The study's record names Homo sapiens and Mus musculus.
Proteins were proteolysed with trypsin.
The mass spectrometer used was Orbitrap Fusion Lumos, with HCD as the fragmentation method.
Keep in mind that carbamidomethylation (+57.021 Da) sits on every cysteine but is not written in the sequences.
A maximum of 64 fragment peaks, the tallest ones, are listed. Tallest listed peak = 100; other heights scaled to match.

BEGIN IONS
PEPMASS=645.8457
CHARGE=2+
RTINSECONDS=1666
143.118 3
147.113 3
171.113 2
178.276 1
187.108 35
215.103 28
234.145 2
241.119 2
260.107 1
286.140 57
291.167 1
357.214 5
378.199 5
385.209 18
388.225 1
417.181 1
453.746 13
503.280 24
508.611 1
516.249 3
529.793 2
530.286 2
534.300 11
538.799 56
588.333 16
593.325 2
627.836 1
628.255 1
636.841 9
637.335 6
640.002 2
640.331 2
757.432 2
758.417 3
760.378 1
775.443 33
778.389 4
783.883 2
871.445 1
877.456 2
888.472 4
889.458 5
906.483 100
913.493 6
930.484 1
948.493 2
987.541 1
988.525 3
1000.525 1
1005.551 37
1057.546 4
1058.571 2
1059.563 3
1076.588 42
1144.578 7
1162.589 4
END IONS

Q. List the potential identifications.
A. DVAVMQLRSGSK
How sure: almost certain, 99%

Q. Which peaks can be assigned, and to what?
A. 906.48 y8 | 286.14 b3 | 538.80 y10++ | 1076.59 y10 | 1005.55 y9 | 187.11 a2 | 775.44 y7 | 215.10 b2 | 503.28 y9++ | 385.21 b4 | 588.33 y11++ | 453.75 y8++ | 534.30 y5 | 636.84 precursor-H2O++ | 1144.58 b11 | 637.34 precursor-NH3++ | 913.49 b8 | 378.20 y4 | 889.46 y8-NH3 | 357.21 a4 | 1057.55 b10 | 888.47 y8-H2O | 516.25 b5 | 758.42 y7-NH3 | 147.11 y1 | 143.12 VA-CO internal | 1059.56 y10-NH3 | 988.53 y9-NH3 | 234.15 y2 | 171.11 VA internal | 530.29 y10-NH3++ | 1058.57 y10-H2O | 529.79 y10-H2O++ | 757.43 y7-H2O | 291.17 y3 | 1000.53 b9 | 260.11 MQ internal | 987.54 y9-H2O | 388.23 y7++

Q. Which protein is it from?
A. Coatomer subunit alpha (COPA, P53621, Homo sapiens), residues 351 to 362; the same sequence is also encoded elsewhere (other genes: 1).